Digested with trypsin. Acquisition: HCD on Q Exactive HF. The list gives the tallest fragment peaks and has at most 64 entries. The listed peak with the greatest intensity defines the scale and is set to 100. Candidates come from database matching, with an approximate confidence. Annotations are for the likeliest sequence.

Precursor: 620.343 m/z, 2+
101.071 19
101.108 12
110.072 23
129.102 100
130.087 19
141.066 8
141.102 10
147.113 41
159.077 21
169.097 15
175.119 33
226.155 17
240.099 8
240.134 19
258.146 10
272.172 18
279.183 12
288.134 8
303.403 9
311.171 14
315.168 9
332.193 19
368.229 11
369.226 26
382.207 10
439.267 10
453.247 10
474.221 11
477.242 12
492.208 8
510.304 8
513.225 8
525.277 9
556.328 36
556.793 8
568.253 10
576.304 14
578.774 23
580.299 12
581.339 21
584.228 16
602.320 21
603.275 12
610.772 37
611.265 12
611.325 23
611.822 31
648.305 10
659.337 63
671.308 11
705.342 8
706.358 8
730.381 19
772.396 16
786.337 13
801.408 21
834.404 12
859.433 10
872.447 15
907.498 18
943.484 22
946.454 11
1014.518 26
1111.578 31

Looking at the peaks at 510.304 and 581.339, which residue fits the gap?
Between the peaks lies a gap of 71.035, matching alanine (A), for which the residue mass is 71.037.

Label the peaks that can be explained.
y1 +K: 147.11
y6: 659.34
y8 +AA: 801.41
y9 +A: 872.45
y10 +A: 943.48
y11 +A: 1014.52
y12 +P: 1111.58
b2 +KP: 226.16
b4 +AA: 368.23
b5 +A: 439.27
b6 +A: 510.30
b7 +A: 581.34
b11: 907.50
y1-H2O: 129.10
y1-NH3: 130.09
y2-H2O: 315.17
b3-H2O: 279.18
a1: 101.11
precursor-NH3 2+: 611.82
PAA internal: 240.13
PAAA internal: 311.17
PAAAA internal: 382.21
PAAAAA internal: 453.25

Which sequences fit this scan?
KPAAAAAPGTAE(cam)K
Probability correct: 90%
Alternative assignments: none found

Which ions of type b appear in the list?
b2, b4, b5, b6, b7 and b11.

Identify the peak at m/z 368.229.
m/z 368.229 is identified as b4, representing the first 4 residues (KPAA), charge 1+.

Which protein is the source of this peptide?
Serpin H1 (SERPINH1, P50454), residues 23 to 35.